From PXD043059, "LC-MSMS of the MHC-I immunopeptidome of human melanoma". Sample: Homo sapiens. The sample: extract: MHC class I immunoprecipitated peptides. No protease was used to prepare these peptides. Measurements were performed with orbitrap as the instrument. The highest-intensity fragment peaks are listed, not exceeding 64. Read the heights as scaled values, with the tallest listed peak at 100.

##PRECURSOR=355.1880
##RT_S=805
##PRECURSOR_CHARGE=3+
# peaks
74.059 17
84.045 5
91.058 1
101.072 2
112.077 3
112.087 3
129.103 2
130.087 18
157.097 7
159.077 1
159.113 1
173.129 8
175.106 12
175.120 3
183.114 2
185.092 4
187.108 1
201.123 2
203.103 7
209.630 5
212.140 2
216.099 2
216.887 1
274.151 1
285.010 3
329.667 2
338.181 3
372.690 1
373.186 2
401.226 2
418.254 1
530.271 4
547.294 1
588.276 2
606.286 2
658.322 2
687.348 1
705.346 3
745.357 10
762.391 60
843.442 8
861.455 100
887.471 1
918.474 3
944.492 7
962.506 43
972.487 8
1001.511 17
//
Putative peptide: TTVSQESRR, 0.99
Formula: C41H74N16O17
Calculated mass: 1062.5418 Da
Mass error: +0.4 ppm
Share of listed intensity explained: 81%
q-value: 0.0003
Protein match: Sperm-associated antigen 5 (SPAG5, Q96R06)
Position in protein: 530-538
Organism: Homo sapiens
Neutral mass: 1062.542 Da
Residues the ladder does not order: S7-R8
Matched peaks:
74.059 → a(1)
84.045 → imm(E-H2O)
101.072 → imm(Q)
112.087 → imm(R-NH3)
159.113 → int VS-CO
173.129 → int TV-CO
175.106 → a(2)
175.120 → y(1)
183.114 → int TV-H2O
185.092 → b(2)-H2O
187.108 → int VS
201.123 → int TV
203.103 → b(2)
209.630 → y(3)++
216.099 → int SQ
274.151 → y(4)++
329.667 → y(5)-NH3++
338.181 → y(5)++
372.690 → y(6)-H2O++
373.186 → y(6)-NH3++
401.226 → y(3)-NH3
418.254 → y(3)
530.271 → y(4)-NH3
547.294 → y(4)
658.322 → y(5)-NH3
745.357 → y(6)-NH3
762.391 → y(6)
843.442 → y(7)-H2O
861.455 → y(7)
944.492 → y(8)-H2O
962.506 → y(8)